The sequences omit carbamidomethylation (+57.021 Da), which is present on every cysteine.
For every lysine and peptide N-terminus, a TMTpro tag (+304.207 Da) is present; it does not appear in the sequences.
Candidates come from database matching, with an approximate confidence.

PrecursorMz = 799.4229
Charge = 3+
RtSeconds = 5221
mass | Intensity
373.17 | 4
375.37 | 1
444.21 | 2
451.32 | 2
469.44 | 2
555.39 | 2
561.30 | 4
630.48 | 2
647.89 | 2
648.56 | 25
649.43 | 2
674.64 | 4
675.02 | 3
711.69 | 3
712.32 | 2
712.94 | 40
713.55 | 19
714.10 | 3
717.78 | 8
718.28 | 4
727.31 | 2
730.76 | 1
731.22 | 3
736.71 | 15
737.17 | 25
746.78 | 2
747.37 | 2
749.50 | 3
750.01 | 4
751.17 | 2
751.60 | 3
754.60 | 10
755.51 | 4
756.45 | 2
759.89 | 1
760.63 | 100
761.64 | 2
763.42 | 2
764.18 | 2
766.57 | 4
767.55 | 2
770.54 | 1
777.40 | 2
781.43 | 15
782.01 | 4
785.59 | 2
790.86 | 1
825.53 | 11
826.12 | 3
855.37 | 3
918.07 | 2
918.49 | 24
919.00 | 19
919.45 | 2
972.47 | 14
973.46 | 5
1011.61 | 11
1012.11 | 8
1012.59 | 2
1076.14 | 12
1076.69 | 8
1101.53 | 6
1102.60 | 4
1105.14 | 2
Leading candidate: KVTN[Deamidated]GSVEPQGEWEGAV
How sure: probable
Modified residues: deamidation on N4 | Calculated monoisotopic mass: 2395.2517 Da | Share of listed intensity explained: 33% | Bond coverage: 7 of 16 | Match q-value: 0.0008 | Precursor neutral mass: 2395.247 Da | Order taken from the database: K1-T3, N4-V7, P9-Q10, G11-E12, G15-V17
Ions assigned:
469.44 b3^2
561.30 y5
648.56 b7^2
712.94 b8^2
825.53 b10^2
918.49 b12^2
972.47 y9
973.46 y9 iso1
1011.61 b13^2
1076.14 b14^2
1101.53 y10
1102.60 y10 iso1

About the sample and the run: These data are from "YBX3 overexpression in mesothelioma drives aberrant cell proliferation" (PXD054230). Taxon: Homo sapiens. Recorded for this sample: material: cultured cells; extract: OOPS interface (RNA-bound proteins); mixed conditions: mesothelioma patient-derived cell lines 7T, 8T, 13T and healthy primary control cells. Peptides were generated by digestion with trypsin. Spectra were recorded on Orbitrap Fusion Lumos using CID fragmentation. MS2 resolution: low (0.5 m/z tolerance).